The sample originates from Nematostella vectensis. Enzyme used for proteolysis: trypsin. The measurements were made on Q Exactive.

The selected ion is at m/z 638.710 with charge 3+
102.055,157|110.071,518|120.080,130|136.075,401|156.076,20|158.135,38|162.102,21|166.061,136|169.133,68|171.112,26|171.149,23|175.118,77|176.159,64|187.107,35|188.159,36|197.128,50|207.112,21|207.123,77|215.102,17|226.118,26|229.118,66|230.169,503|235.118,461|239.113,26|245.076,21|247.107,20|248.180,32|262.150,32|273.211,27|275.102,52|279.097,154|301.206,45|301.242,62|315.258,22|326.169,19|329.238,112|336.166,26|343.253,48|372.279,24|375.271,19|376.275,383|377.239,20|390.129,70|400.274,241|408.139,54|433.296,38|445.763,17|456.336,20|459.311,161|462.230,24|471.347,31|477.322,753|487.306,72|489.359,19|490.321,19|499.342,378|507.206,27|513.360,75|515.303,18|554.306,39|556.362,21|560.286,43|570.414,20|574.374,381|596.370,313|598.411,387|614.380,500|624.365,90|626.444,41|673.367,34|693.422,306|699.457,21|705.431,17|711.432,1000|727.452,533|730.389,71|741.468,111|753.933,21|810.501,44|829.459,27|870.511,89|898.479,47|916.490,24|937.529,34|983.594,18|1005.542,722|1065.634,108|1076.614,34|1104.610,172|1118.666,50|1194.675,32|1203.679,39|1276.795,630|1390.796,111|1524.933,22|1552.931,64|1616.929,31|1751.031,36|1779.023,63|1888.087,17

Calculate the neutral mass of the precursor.
Result 1913.108 Da; calc: (m/z − 1.00728) × 3.

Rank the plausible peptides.
[+229.1629]-VAVVEYDVVPHTK[+229.1629] - 99%

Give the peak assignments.
  102.055 immonium E
  110.071 immonium H
  136.075 immonium Y
  169.133 internal VP-CO
  171.112 internal AV
  187.107 internal DV-CO
  197.128 internal VP
  207.123 internal PH-CO
  215.102 internal DV
  229.118 internal VE
  230.169 intact tag
  235.118 internal PH
  239.113 internal HT
  279.097 internal YD
  301.242 a1
  329.238 b1
  336.166 internal PHT
  372.279 a2
  376.275 y1
  390.129 internal EYD-H2O
  400.274 b2
  408.139 internal EYD
  459.311 y2-H2O
  471.347 a3
  477.322 y2
  499.342 b3
  507.206 internal VEYD
  570.414 a4
  596.370 y3-H2O
  598.411 b4
  614.380 y3
  693.422 y4-H2O
  699.457 a5
  711.432 y4
  727.452 b5
  810.501 y5
  1005.542 b7
  1076.614 a8
  1104.610 b8
  1203.679 b9

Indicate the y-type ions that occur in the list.
y1, y2, y3, y4 and y5.

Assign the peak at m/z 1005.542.
That peak, m/z 1005.542, is b7: the first 7 residues (VAVVEYD), charge 1+.

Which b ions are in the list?
b1, b2, b3, b4, b5, b7, b8 and b9.

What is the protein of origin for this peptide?
VWFA domain-containing protein (NEMVEDRAFT_v1g242423, A7S2L7), residues 250 to 262.